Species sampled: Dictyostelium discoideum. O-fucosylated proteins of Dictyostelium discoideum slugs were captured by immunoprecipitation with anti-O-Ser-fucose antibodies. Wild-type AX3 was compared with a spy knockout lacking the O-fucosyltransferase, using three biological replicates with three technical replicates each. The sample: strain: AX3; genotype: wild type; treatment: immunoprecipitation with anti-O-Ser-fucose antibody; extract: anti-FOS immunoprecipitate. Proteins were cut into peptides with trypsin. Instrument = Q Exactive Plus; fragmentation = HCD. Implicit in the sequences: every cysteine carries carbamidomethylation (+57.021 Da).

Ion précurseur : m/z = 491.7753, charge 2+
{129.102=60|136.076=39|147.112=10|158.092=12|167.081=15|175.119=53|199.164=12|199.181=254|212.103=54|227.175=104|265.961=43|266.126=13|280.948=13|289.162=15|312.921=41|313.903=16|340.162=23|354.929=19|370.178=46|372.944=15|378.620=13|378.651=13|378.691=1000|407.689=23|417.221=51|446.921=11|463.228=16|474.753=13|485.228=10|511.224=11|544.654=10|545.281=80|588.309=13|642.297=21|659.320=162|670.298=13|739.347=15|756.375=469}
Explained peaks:
ion	m/z
y1+ +R	175.12
y2+ +N	289.16
y3+ +Q	417.22
y4+ +Q	545.28
y5+ +N	659.32
y6+ +P	756.38
y6++	378.69
b2+ +LL	227.18
y1-NH3+	158.09
y5-NH3+	642.30
y6-NH3+	739.35
y6-NH3++	370.18
a2+	199.18
internal-PN	212.10
internal-PNQ	340.16
Possible sequences:
1. LLPNQQNR (confidence 99%)
Formula: C41H71N15O13; Error: +0.5 ppm; Organism: Dictyostelium discoideum; Observed mass: 981.536 Da; Order taken from the database: none